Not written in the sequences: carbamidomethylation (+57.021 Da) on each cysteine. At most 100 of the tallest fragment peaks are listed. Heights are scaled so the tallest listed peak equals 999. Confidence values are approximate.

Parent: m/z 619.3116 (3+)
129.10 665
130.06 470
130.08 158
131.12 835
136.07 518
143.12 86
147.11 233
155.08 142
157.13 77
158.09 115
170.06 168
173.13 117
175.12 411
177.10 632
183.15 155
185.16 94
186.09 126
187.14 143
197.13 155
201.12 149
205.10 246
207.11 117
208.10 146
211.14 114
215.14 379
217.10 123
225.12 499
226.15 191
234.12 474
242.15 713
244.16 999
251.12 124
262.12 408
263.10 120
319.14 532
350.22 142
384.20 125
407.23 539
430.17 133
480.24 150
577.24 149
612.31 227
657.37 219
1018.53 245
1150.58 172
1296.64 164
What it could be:
1. LQGFNFMDFVHLYPK	99%
Formula: C90H126N20O21S; Bond coverage: 7 of 14; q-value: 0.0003; Neutral mass: 1854.913 Da
Interpreted peaks: 129.10: y1-H2O, 130.08: y1-NH3, 136.07: Imm-Y, 147.11: y1, 225.12: b2-NH3, 226.15: y2-H2O, 242.15: b2, 244.16: y2, 319.14: GFN internal, 350.22: VHL internal, 384.20: FVH internal, 407.23: y3, 657.37: y5, 1018.53: y8, 1296.64: y10

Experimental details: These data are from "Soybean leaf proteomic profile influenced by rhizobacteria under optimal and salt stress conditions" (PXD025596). Source species: Glycine max. Conditions of this sample: material: leaf; setting: growth chamber, vermiculite; time: 28 days after planting. Cleaved with trypsin. The mass spectrometer used for acquisition was Q Exactive HF.